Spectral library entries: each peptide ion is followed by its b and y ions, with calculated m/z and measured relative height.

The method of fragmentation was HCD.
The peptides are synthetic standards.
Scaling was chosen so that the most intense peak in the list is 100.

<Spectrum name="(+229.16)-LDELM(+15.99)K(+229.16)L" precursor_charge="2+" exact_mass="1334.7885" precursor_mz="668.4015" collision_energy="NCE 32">
<Mz>343.25 458.28 587.32 636.40</Mz>
<rel>1 3 1 100</rel>
<ann>"b1" "b2" "b3" "y3"</ann>
</Spectrum>

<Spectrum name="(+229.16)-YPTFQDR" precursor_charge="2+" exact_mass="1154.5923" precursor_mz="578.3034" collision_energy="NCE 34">
<Mz>175.12 290.15 382.19 393.23 418.20 490.29 565.27 591.33 666.32 738.40 763.37 866.46 981.49</Mz>
<rel>97 4 4 90 3 4 5 27 4 19 100 9 28</rel>
<ann>"y1" "y2" "y6^2+" "b1" "y3" "b2" "y4" "b3" "y5" "b4" "y6" "b5" "b6"</ann>
</Spectrum>

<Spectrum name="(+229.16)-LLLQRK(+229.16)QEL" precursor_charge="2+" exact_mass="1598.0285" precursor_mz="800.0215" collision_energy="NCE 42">
<Mz>343.25 456.34 515.81 569.42 572.36 605.92 628.90 669.95 697.48 734.47 746.46 853.58 902.56 1030.62 1143.70 1256.79</Mz>
<rel>100 71 7 45 3 9 5 9 26 22 26 21 7 7 17 31</rel>
<ann>"b1" "b2" "y6^2+" "b3" "y7^2+" "b6^2+" "y8^2+" "b7^2+" "b4" "b8^2+" "y4" "b5" "y5" "y6" "y7" "y8"</ann>
</Spectrum>

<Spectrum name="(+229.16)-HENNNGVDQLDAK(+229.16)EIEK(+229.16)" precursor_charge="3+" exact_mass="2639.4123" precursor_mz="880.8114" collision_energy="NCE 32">
<Mz>367.23 376.28 448.21 496.27 505.32 552.86 588.37 610.31 618.40 645.89 702.43 724.36 747.45 766.46 823.97 838.40 895.42 994.49 1012.02 1073.08 1104.70 1109.52 1175.74 1237.58 1290.77 1350.66 1465.69 1646.94</Mz>
<rel>68 100 22 45 43 9 98 23 43 12 12 29 34 36 8 35 24 20 14 7 11 52 22 16 10 7 32 8</rel>
<ann>"b1" "y1" "b6^2+" "b2" "y2" "y5^2+" "y6^2+" "b3" "y3" "y7^2+" "y8^2+" "b4" "y4" "y9^2+" "y10^2+" "b5" "b6" "b7" "b14^2+" "y15^2+" "y5" "b8" "y6" "b9" "y7" "b10" "b11" "y10"</ann>
</Spectrum>